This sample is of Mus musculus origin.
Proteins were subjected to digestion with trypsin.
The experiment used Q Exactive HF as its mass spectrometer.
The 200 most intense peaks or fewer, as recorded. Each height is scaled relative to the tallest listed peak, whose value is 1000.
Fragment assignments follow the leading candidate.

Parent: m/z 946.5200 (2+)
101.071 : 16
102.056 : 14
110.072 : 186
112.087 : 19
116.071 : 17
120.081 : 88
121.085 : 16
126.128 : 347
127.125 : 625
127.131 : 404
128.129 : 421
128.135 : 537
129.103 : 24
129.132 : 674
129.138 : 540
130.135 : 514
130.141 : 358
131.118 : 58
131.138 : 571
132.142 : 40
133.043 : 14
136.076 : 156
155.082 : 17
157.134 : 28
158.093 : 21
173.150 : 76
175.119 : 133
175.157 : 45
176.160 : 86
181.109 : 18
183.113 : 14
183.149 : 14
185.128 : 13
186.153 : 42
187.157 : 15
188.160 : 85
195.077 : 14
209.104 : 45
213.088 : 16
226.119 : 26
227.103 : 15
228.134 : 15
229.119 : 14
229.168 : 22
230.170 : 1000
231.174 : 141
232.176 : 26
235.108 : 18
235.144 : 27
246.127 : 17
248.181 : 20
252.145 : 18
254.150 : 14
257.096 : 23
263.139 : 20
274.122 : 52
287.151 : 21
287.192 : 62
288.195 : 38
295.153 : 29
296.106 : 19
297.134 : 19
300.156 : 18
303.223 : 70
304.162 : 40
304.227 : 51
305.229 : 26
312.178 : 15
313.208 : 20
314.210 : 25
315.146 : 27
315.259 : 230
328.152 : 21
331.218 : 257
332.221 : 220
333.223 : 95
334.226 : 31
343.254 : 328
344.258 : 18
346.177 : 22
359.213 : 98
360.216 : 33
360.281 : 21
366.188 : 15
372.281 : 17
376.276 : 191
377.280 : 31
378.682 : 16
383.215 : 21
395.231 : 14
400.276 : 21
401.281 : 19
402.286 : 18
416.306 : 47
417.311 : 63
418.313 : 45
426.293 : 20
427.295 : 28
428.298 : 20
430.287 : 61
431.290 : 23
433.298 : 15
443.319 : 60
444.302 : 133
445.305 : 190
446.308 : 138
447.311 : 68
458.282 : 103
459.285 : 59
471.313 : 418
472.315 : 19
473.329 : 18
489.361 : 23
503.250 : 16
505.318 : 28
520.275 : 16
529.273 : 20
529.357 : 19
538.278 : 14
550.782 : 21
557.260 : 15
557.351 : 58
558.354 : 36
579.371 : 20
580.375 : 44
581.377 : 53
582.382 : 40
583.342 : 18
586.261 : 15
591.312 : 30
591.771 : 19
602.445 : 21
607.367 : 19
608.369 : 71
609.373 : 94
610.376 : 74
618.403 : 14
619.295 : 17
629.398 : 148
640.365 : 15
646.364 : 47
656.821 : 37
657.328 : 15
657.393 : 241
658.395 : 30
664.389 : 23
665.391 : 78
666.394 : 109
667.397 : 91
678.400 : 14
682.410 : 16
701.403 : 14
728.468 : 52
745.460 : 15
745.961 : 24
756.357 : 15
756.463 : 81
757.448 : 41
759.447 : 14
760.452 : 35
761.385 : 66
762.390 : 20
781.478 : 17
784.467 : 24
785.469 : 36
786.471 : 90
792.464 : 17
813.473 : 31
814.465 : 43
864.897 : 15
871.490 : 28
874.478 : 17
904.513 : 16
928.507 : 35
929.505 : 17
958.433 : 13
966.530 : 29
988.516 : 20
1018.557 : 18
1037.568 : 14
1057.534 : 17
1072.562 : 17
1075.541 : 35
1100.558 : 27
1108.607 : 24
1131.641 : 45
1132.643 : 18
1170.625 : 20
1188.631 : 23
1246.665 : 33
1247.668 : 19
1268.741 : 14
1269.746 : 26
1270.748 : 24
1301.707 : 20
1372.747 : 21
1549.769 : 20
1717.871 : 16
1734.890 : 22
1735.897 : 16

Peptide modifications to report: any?
Yes, this peptide has a TMT 6/10/11-plex tag on the N-terminus.

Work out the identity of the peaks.
y1 +R: 175.12
y2 +H: 312.18
y3 +A: 383.22
y4 +H: 520.28
y5 +A: 591.31
y8 +SLI: 904.51
y9 +N: 1018.56
y10 +L: 1131.64
y11 +D: 1246.67
y14 +STD: 1549.77
b1 +[+229.1629]-L: 343.25
b2 +S: 430.29
b4 +TD: 646.36
b5 +D: 761.39
b6 +L: 874.48
b7 +N: 988.52
b8 +S: 1075.54
b9 +L: 1188.63
b10 +I: 1301.71
b11 +A: 1372.75
y1-NH3: 158.09
y2-NH3: 295.15
y3-NH3: 366.19
y4-NH3: 503.25
b8-H2O: 1057.53
b9-H2O: 1170.63
a1: 315.26
imm H: 110.07
imm R-NH3: 112.09
cleaved tag: 230.17
reporter: 126.13
reporter: 127.13
reporter: 127.13
reporter: 128.13
reporter: 128.14
reporter: 129.13
reporter: 129.14
reporter: 130.14
reporter: 130.14
reporter: 131.14
reporter isotope: 132.14
cleaved tag isotope: 231.17
cleaved tag 2nd isotope: 232.18
b1 isotope: 344.26
b2 isotope: 431.29
b5 isotope: 762.39
y10 isotope: 1132.64
y11 isotope: 1247.67

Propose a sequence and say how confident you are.
[+229.1629]-LSTDDLNSLIAHAHR
Match probability: 99%

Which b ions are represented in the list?
b1, b2, b4, b5, b6, b7, b8, b9, b10 and b11.

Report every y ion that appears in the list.
y1, y2, y3, y4, y5, y8, y9, y10, y11 and y14.

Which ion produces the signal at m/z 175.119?
Ion y1 is the peak at m/z 175.119: the last residue (R), charge 1+.

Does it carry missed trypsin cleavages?
The peptide contains none.